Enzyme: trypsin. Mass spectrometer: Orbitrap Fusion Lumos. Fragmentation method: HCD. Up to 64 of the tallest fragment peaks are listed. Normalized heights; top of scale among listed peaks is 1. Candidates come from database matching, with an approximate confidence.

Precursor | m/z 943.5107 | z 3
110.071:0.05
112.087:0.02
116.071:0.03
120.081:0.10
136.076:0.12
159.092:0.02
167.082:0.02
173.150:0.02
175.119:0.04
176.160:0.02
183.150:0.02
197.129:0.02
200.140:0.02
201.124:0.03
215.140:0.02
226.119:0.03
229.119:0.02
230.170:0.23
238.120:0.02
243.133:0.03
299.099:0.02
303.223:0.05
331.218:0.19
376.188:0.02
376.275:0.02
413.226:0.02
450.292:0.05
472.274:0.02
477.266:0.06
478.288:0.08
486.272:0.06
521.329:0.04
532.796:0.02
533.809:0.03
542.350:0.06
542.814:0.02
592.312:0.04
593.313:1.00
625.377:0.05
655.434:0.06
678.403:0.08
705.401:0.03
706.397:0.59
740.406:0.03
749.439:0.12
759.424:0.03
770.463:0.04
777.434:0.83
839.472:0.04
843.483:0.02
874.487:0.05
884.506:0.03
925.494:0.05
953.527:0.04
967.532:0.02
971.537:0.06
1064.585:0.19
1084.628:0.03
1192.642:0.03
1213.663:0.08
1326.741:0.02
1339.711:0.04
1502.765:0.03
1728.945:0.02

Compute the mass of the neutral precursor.
2827.510 Da. Working: subtract the proton mass 1.00728 from the m/z, then multiply by 3.

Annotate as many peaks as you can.
  110.071 imm. H
  112.087 imm. R-NH3
  120.081 imm. F
  136.076 imm. Y
  175.119 y1
  230.170 cleaved tag
  413.226 y3
  532.796 y9^2
  542.350 b3
  625.377 y5
  655.434 b4
  740.406 y6
  770.463 b5
  839.472 y7
  884.506 b6
  953.527 b7-H2O
  967.532 y8
  971.537 b7
  1064.585 y9
  1084.628 b8
  1192.642 y10
  1213.663 b9
  1326.741 b10
  1339.711 y11
  1502.765 y12

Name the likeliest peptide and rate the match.
[TMT6plex]-QALIDNSLELYFQPQVDLVTHR
Confidence: almost certain
Next best: nothing close

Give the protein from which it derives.
Diguanylate cyclase/phosphodiesterase with PAS/PAC sensor(S) (Synpcc7942_1716, Q31MH3), residues 989 to 1010; it is shared, with other genes numbering 1.

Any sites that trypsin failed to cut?
No missed cleavages.

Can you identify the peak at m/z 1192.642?
The ion y10 accounts for m/z 1192.642: the last 10 residues (QPQVDLVTHR), charge 1+.